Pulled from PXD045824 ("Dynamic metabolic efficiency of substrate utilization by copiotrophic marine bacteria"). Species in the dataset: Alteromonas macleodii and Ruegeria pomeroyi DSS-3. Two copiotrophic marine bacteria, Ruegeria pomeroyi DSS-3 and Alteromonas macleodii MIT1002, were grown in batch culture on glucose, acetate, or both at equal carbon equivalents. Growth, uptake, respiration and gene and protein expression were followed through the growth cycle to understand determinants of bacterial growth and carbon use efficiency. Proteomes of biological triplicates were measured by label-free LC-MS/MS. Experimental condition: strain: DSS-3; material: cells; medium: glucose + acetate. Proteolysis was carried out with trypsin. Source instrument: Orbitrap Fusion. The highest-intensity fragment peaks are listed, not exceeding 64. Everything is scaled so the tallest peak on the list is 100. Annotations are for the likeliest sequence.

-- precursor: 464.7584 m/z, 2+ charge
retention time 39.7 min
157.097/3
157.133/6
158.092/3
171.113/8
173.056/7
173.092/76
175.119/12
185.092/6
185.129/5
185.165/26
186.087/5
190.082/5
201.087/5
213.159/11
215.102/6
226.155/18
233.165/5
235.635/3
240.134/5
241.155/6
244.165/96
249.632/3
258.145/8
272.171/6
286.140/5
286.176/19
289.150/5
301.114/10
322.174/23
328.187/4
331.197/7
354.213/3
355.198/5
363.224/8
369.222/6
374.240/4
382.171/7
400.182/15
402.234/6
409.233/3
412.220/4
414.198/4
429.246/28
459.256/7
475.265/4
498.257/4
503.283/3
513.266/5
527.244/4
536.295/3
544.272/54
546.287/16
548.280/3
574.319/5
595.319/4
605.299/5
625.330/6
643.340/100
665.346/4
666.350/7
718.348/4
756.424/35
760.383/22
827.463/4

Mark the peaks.
- 157.133: internal AL-CO
- 158.092: internal GQ-CO
- 173.056: internal DG
- 173.092: b2
- 185.129: internal AL
- 185.165: internal LV-CO
- 186.087: internal GQ
- 213.159: internal LV
- 215.102: internal VD
- 226.155: y2-H2O
- 244.165: y2
- 286.176: b3
- 301.114: internal DGQ
- 322.174: y6 2+
- 328.187: internal LVD
- 354.213: y3-H2O
- 355.198: y3-NH3
- 400.182: internal VDGQ
- 412.220: y4-NH3
- 429.246: y4
- 527.244: y5-NH3
- 544.272: y5
- 625.330: y6-H2O
- 643.340: y6
- 756.424: y7
- 827.463: y8

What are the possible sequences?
{"TALVDGQPK": 0.99}

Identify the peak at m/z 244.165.
Peak at m/z 244.165, assigned y2: the last 2 residues (PK), charge 1+.

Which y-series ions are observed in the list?
y2, y4, y5, y6, y7 and y8.